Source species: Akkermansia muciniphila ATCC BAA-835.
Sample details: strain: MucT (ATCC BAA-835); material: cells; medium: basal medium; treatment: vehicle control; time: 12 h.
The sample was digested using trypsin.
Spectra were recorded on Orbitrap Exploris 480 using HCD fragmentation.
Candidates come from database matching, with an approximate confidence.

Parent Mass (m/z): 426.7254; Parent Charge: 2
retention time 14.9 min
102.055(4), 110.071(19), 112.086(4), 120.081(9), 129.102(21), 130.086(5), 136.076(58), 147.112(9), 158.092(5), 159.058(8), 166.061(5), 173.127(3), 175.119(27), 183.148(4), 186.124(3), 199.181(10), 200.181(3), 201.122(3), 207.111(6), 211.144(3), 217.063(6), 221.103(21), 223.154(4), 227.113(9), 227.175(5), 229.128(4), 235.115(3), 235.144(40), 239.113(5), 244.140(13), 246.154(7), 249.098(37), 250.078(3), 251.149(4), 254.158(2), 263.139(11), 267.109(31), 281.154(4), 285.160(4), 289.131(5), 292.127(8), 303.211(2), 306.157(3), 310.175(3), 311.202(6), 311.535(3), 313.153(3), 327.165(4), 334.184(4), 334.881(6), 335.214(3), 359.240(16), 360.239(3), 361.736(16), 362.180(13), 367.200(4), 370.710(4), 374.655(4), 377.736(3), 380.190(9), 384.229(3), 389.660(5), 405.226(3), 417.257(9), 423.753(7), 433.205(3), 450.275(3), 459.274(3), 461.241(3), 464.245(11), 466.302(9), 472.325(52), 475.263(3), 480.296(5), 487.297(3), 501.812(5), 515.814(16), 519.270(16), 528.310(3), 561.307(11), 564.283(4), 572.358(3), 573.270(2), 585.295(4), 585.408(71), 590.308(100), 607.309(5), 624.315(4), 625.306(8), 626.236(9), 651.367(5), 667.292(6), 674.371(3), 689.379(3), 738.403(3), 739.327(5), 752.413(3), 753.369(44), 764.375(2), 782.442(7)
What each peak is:
175.119,y1 +R
306.157,y2 +M
405.226,y3 +V
519.270,y4 +N
590.308,y5 +A
753.369,y6 +Y
263.139,b2 +VY
158.092,y1-NH3
289.131,y2-NH3
235.144,a2
112.086,immonium R-NH3
136.076,immonium Y
Best hit: VYANVMR 99%
Formula: C37H61N11O10S; Monoisotopic mass: 851.4324 Da; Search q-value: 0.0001; Protein: Peptide deformylase (def, B2UMC6); Location: 124-130; Species: Akkermansia muciniphila
Probably mixed in: EHILLAR [z=2] - y2 246.154, b2 267.109, y3 359.240, b3 380.190, y4 472.325, y5 585.408